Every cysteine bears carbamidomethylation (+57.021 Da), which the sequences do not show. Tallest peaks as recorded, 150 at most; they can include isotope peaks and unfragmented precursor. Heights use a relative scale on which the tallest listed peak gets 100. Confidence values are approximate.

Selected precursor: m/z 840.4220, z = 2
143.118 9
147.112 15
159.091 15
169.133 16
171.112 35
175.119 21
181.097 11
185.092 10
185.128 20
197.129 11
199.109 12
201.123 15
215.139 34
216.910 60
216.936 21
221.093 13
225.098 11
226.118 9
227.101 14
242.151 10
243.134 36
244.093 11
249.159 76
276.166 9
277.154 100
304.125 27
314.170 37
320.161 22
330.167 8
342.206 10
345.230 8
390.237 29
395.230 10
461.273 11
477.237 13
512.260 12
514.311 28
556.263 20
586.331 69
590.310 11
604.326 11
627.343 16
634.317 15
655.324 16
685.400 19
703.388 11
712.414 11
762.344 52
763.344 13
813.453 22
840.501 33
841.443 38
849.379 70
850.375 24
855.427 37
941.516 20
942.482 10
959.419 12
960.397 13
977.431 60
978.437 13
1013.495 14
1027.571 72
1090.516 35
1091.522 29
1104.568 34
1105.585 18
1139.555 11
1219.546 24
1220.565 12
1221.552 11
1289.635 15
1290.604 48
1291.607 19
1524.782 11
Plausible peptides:
1) LYLAELQSPEEMTR [99%]
Formula: C73H118N18O25S
Calculated monoisotopic mass: 1678.8236 Da
Precursor error: +3.5 ppm
Bonds covered: 9 of 13
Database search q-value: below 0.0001
From protein: Tubulin-specific chaperone D (TBCD, Q28205)
Species: Bos taurus
Precursor neutral mass: 1678.829 Da
Residues whose order the peaks leave open: L1-Y2, P9-M12
Ion assignments: y1 (175.119), a2 (249.159), y2 (276.166), b2 (277.154), internal LAE (314.170), b3 (390.237), b4 (461.273), internal YLAE (477.237), b5 (590.310), y6 (762.344), y6 iso1 (763.344), b7-H2O (813.453), y7 (849.379), y7 iso1 (850.375), y8-H2O (959.419), y8-NH3 (960.397), y8 (977.431), y8 iso1 (978.437), y9 (1090.516), y9 iso1 (1091.522), y10 (1219.546), y11 (1290.604), y11 iso1 (1291.607)

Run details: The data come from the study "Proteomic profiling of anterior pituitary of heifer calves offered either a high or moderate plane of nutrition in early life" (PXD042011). This sample is of Bos taurus origin. Recorded for this sample: material: anterior pituitary; time: 21 weeks of age. Cleaved with trypsin. Fragmentation: HCD; instrument: Q Exactive HF.